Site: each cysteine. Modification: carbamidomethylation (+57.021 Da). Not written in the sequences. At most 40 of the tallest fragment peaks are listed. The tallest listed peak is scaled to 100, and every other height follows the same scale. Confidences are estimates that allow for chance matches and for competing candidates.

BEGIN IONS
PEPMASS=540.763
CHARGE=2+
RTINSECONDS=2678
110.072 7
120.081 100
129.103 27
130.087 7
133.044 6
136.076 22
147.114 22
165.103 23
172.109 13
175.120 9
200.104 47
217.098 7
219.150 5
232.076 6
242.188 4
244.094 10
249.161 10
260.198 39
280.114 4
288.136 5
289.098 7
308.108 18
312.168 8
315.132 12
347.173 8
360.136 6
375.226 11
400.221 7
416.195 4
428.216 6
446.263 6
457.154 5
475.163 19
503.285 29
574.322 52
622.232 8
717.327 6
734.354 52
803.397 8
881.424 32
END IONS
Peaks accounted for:
147.11	y1
260.20	y2
375.23	y3
446.26	y4
503.29	y5
574.32	y6
734.35	y7
881.42	y8
200.10	b2
347.17	b3
129.10	y1-H2O
130.09	y1-NH3
242.19	y2-H2O
717.33	y7-NH3
172.11	a2
232.08	internal CA
244.09	internal GAD
280.11	internal FC-CO
289.10	internal CAG
308.11	internal FC
315.13	internal AGAD
360.14	internal CAGA
120.08	F immonium
133.04	C(cam) immonium
Sequences that fit:
  [Carbamyl]-GVFCAGADLK - 0.99
Modifications: carbamylation on the N-terminus | Chemical formula: C46H73N13O15S | Monoisotopic mass: 1079.5070 Da | Share of listed intensity explained: 77% | Source protein: Enoyl-CoA hydratase domain-containing protein 2, mitochondrial (ECHDC2, Q86YB7) | Protein positions: 88-97 | Protein's organism: Homo sapiens | Residues the ladder does not order: G1-V2

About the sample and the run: Organism: Homo sapiens. Experimental condition: clinical group: histologically normal; time: adult; material: liver; extract: basic reversed-phase peptide fractionation; method: basic reversed-phase fractionation, LTQ Orbitrap Velos; fraction: 02. Digestion protease: trypsin. Fragmentation: HCD.